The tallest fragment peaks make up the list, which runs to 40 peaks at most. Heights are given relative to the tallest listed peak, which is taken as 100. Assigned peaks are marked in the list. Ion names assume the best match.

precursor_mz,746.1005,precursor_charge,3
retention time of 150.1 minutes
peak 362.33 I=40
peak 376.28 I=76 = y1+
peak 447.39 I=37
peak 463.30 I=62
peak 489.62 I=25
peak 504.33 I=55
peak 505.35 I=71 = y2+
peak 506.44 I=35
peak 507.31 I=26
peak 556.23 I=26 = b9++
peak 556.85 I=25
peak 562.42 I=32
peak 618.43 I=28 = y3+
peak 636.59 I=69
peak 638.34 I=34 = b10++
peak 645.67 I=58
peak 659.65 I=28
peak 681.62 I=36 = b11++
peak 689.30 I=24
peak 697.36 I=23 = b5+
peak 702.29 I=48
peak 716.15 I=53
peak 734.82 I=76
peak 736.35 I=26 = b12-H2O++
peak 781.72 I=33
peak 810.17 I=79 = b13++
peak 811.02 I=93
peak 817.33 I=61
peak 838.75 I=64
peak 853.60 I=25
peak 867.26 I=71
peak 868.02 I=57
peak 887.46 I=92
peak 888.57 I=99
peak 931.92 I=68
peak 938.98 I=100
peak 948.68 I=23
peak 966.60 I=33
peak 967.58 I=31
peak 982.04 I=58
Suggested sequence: [+229.1629]-VAALISIDVYSQELEK[+229.1629]
Confidence in the match: 90%
Modified residues: a TMT 6/10/11-plex tag on the N-terminus and a TMT 6/10/11-plex tag on K16; Calculated monoisotopic mass: 2235.2768 Da; Precursor mass error: +1.3 ppm; Intensity explained: 20%; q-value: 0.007; Protein: V-type proton ATPase subunit H (PAPYR_4911, A0ABQ8UIR4); Location: 319-334; Measured neutral mass: 2235.280 Da

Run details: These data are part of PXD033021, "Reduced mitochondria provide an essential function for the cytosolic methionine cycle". This sample is of Paratrimastix pyriformis origin. Conditions of this sample: material: cells; tmt channels: differential centrifugation subcellular fractions (LOPIT). Proteolytic enzyme: trypsin. Note that the data were acquired on Orbitrap Fusion with CID fragmentation. MS2 resolution: low (0.5 m/z tolerance).